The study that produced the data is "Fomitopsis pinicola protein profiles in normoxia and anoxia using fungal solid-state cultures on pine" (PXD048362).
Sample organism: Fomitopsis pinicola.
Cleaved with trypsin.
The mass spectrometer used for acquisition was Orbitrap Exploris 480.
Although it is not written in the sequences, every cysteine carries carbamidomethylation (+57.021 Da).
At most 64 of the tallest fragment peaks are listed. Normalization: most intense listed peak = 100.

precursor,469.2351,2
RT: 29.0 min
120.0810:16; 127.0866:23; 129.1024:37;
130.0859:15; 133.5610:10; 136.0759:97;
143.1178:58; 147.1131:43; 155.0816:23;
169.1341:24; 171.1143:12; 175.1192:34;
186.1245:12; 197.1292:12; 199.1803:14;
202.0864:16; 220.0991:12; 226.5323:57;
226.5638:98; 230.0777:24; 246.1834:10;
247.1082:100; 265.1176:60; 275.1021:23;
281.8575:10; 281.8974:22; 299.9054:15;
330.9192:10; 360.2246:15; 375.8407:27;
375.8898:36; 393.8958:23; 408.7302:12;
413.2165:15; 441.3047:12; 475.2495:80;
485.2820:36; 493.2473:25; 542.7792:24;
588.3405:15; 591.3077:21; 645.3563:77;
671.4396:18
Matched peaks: 147.1131: y1 +K, 246.1834: y2 +V, 360.2246: y3 +N, 475.2495: y4 +D, 588.3405: y5 +I, 645.3563: y6 +G, 129.1024: y1-H2O, 130.0859: y1-NH3, 275.1021: b2-H2O, 265.1176: a2, 136.0759: immonium Y
Proposed sequence: EYGIDNVK, 99%
Formula: C41H64N10O15; Calculated mass: 936.4553 Da; Precursor mass error: +0.4 ppm; Share of listed intensity explained: 36%; Bond coverage: 6 of 7; Protein match: Coronin (FOMPIDRAFT_1026006, S8DUH9); Position in protein: 21-28